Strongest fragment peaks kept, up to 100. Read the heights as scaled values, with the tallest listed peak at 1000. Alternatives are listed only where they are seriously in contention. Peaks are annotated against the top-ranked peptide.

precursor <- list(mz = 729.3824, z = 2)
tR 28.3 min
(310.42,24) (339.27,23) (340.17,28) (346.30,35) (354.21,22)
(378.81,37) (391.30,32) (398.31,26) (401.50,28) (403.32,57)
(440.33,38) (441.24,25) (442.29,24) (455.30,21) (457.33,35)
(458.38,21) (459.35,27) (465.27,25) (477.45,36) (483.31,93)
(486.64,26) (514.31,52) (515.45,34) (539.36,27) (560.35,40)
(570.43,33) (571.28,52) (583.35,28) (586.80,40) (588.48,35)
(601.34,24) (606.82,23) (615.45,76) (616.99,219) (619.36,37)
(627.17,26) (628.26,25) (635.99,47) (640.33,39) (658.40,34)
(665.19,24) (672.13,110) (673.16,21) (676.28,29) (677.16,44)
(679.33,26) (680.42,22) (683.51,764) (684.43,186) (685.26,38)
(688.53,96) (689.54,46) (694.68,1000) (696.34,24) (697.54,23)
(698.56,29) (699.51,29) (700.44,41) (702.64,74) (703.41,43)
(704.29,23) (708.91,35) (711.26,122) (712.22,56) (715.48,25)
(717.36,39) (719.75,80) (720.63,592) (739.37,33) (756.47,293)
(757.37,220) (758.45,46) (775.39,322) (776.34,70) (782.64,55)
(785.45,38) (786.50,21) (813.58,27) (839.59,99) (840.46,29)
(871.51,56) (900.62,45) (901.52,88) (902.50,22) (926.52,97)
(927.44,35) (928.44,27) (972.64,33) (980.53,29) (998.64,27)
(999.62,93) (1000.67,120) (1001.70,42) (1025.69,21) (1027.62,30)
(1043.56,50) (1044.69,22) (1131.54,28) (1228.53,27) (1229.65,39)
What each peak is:
y3 401.50
y4 515.45
y6 683.51
y7 782.64
y8 839.59
y9 926.52
y10 1027.62
y12 1229.65
b6 619.36
b7 676.28
b8 775.39
b5-H2O 514.31
b6-H2O 601.34
b7-H2O 658.40
a4 403.32
p-H2O²⁺ 720.63
y6+i 684.43
b8+i 776.34
y8+i 840.46
y9+i 927.44
Best hit: EVSDTSGVPANLLR (confident, 99%)
Modified residues: none
Chemical formula: C61H104N18O23
Monoisotopic mass: 1456.7522 Da
Error: -1.3 ppm
Intensity explained: 35%
Bond coverage: 8 of 13
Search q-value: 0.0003
Taxon: Eubacterium limosum
Stretches of unproven order: E1-V2, S3-D4, P9-A10, L12-R14

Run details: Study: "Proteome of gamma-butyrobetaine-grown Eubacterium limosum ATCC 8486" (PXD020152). The biological material was derived from Eubacterium limosum. Experimental condition: strain: ATCC 8486; genome: CP019962.1; material: cells; treatment: gamma-butyrobetaine as growth substrate; dose: 50 mM; medium: defined anaerobic low salt medium. Digest: trypsin. The peptides were measured on Orbitrap Fusion. Fragment tolerance: 0.5 m/z.